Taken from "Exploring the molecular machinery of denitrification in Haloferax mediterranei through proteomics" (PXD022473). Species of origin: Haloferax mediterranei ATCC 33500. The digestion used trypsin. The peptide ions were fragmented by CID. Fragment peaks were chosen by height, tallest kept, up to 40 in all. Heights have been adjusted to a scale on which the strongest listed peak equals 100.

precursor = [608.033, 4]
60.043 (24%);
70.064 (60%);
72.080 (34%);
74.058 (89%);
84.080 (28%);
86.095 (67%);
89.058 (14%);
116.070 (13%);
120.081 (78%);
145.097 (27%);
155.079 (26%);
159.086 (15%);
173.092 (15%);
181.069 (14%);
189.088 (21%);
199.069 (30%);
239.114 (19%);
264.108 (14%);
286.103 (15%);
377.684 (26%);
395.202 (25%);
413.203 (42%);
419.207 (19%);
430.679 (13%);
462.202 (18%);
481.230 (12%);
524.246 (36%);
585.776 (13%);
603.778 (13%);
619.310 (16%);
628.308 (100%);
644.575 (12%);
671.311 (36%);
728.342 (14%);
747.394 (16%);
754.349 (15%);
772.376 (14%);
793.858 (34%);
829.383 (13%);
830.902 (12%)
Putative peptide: (+43.01)-HTIEFTADSEPGIYLMHC(+57.02)HK (outside chance)
Observed mass: 2428.103 Da
Fragment matches:
- 70.06: P immonium
- 84.08: K-NH3 immonium
- 86.10: L/I immonium
- 120.08: F immonium
- 145.10: int. TA-CO
- 173.09: int. TA
- 181.07: b1
- 264.11: b2-H2O
- 377.68: b6-H2O^2+
- 395.20: b3
- 413.20: y6^2+
- 419.21: y10^3+
- 524.25: b4
- 603.78: prec-NH3^4+
- 628.31: y10^2+
- 671.31: b5
- 754.35: b6-H2O
- 772.38: b6
- 793.86: y13^2+
- 829.38: y14^2+